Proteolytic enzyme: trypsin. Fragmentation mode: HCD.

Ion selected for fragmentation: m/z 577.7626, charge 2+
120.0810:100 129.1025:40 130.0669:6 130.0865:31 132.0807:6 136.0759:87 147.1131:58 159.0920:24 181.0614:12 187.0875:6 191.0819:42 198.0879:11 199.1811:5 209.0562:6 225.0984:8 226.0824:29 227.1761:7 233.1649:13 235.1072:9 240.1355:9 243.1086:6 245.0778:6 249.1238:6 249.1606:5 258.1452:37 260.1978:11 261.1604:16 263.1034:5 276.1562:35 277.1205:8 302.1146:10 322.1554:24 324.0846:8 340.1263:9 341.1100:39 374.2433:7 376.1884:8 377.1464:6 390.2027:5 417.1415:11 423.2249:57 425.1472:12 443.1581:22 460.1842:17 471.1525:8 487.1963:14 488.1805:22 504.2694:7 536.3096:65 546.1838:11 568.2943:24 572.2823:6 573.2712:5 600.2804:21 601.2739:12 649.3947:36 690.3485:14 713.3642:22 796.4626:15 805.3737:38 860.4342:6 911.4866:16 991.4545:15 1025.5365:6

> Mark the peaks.
y_1 +K 147.1131, y_2 +L 260.1978, y_4 +DE 504.2694, y_5 +W 690.3485, y_6 +D 805.3737, y_7 +W 991.4545, y_1-H2O 129.1025, y_1-NH3 130.0865, a_2 322.1554, int(DWD) 417.1415, int(DWDE) 546.1838, immonium Y 136.0759, immonium W 159.0920

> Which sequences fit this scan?
YWDWDELK
P(correct): 0.99

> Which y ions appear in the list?
y1, y2, y4, y5, y6 and y7.

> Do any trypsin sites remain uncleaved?
No missed sites.